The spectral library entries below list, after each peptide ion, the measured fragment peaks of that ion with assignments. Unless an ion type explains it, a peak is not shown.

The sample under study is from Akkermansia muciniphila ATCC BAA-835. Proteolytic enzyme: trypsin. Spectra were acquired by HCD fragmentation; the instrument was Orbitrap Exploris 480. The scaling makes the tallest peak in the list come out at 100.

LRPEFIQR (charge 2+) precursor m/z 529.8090
```
1. 789.425, 100 <y_6>
2. 253.166, 48 <b_2-NH3>
3. 395.216, 25 <y_6++>
4. 175.118, 25 <y_1>
5. 270.193, 21 <b_2>
6. 884.498, 18 <b_7>
7. 643.357, 15 <b_5>
8. 563.329, 15 <y_4>
9. 756.441, 14 <b_6>
10. 521.298, 10 <parent-NH3++>
11. 520.802, 10 <parent-H2O++>
12. 728.443, 9 <a_6>
13. 496.288, 9 <b_4>
14. 464.754, 7 <y_7-NH3++>
15. 473.268, 6 <y_7++>
16. 856.504, 5 <a_7>
17. 286.151, 5 <y_2-NH3>
18. 120.081, 5 <F immonium>
19. 692.373, 4 <y_5>
20. 374.171, 3 <internal-PEF>
21. 227.103, 3 <internal-PE>
22. 112.087, 3 <R-NH3 immonium>
23. 158.092, 3 <y_1-NH3>
24. 928.492, 3 <y_7-NH3>
25. 101.071, 2 <Q immonium>
26. 468.295, 2 <a_4>
```
Confidence: 0.99

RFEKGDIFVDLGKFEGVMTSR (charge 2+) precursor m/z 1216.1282
```
1. 1207.615, 100 <b_10>
2. 733.362, 51 <b_6>
3. 1224.640, 37 <y_11>
4. 650.328, 16 <y_6>
5. 1207.126, 14 <parent-H2O++>
6. 1698.903, 14 <y_15>
7. 433.219, 8 <b_3>
8. 175.119, 6 <y_1>
9. 561.313, 4 <b_4>
10. 1190.587, 3 <b_10-NH3>
11. 716.336, 3 <b_6-NH3>
12. 1781.932, 3 <b_15>
13. 304.178, 3 <b_2>
14. 1111.564, 3 <y_10>
15. 1092.576, 3 <b_9>
16. 1138.089, 2 <y_20++>
17. 157.109, 2 <y_1-H2O>
18. 1339.676, 2 <y_12>
19. 926.428, 2 <y_8>
20. 846.442, 2 <b_7>
21. 1322.645, 2 <y_12-NH3>
22. 1320.707, 1 <b_11>
23. 112.087, 1 <R-NH3 immonium>
24. 363.198, 1 <y_3>
25. 494.240, 1 <y_4>
26. 618.335, 1 <b_5>
27. 969.504, 1 <b_17++>
```
Confidence: 0.99

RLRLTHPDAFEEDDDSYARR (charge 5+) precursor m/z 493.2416
```
1. 120.081, 100 <F immonium>
2. 110.071, 86 <H immonium>
3. 495.285, 78 <b_8++>
4. 530.803, 61 <b_9++>
5. 628.259, 60 <y_10++>
6. 330.526, 56 <b_8+++>
7. 563.742, 55 <y_9++>
8. 389.245, 53 <b_6++>
9. 499.220, 35 <y_8++>
10. 326.680, 34 <y_5++>
11. 604.336, 34 <b_10++>
12. 175.119, 34 <y_1>
13. 737.314, 32 <y_12++>
14. 384.194, 29 <y_6++>
15. 441.707, 29 <y_7++>
16. 619.258, 29 <y_10-H2O++>
17. 102.055, 27 <E immonium>
18. 794.827, 25 <y_13++>
19. 701.797, 23 <y_11++>
20. 136.075, 20 <Y immonium>
21. 354.206, 20 <b_9+++>
```
Confidence: 0.99

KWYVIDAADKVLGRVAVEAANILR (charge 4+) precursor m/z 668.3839
```
1. 691.417, 100 <y_13++>
2. 740.952, 92 <y_14++>
3. 786.118, 89 <y_22+++>
4. 664.377, 69 <parent-NH3++++ 13C>
5. 1047.610, 60 <y_20++>
6. 664.129, 58 <parent-NH3++++>
7. 848.151, 56 <y_23+++>
8. 991.065, 51 <y_19++>
9. 862.514, 38 <y_16++>
10. 1097.148, 38 <y_21++>
11. 622.703, 38 <y_18+++>
12. 634.876, 36 <y_12++>
13. 731.763, 35 <y_21+++>
14. 933.552, 30 <y_18++>
15. 805.000, 30 <y_15++>
16. 698.738, 29 <y_20+++>
17. 350.150, 27 <internal-WY>
18. 298.155, 27 <b_2-NH3>
19. 322.156, 25 <internal-WY-CO>
20. 159.092, 24 <W immonium>
21. 898.024, 22 <y_17++>
22. 235.144, 19 <internal-YV-CO>
23. 263.138, 19 <internal-YV>
24. 657.407, 18 <y_6>
25. 1062.520, 17 <b_9>
26. 449.217, 16 <internal-WYV>
27. 175.119, 15 <y_1>
28. 136.076, 14 <Y immonium>
29. 315.180, 13 <b_2>
30. 876.467, 12 <b_7>
31. 577.314, 12 <b_4>
32. 586.362, 11 <y_5>
33. 690.395, 11 <b_5>
34. 515.331, 10 <y_4>
35. 244.129, 10 <internal-DK>
36. 288.203, 10 <y_2>
37. 947.509, 9 <b_8>
```
Confidence: 0.99

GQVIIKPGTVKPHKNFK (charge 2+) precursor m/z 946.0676
```
1. 1252.716, 100 <y_11>
2. 285.156, 75 <b_3>
3. 398.240, 72 <b_4>
4. 770.431, 33 <y_6>
5. 186.087, 28 <b_2>
6. 511.324, 23 <b_5>
7. 1380.812, 22 <y_12>
8. 129.102, 18 <y_1-H2O>
9. 370.244, 13 <a_4>
10. 691.409, 13 <y_12++ 13C>
11. 690.909, 13 <y_12++>
12. 483.333, 11 <a_5>
13. 1493.897, 11 <y_13>
14. 408.224, 11 <y_3>
15. 242.186, 10 <internal-IK>
16. 804.495, 8 <y_14++ 13C>
17. 1121.704, 8 <b_11>
18. 1235.699, 8 <y_11-NH3>
19. 1234.709, 7 <y_11-H2O>
20. 626.862, 7 <y_11++>
21. 747.952, 6 <y_13++ 13C>
22. 898.526, 6 <y_7>
23. 536.318, 6 <y_4>
24. 747.454, 6 <y_13++>
25. 803.994, 5 <y_14++>
26. 1155.662, 5 <y_10>
27. 494.297, 4 <b_5-NH3>
28. 1363.790, 4 <y_12-NH3>
29. 213.159, 4 <internal-VI>
30. 363.212, 3 <internal-KPH>
31. 169.061, 3 <b_2-NH3>
32. 790.974, 3 <b_15-NH3++>
```
Confidence: 0.99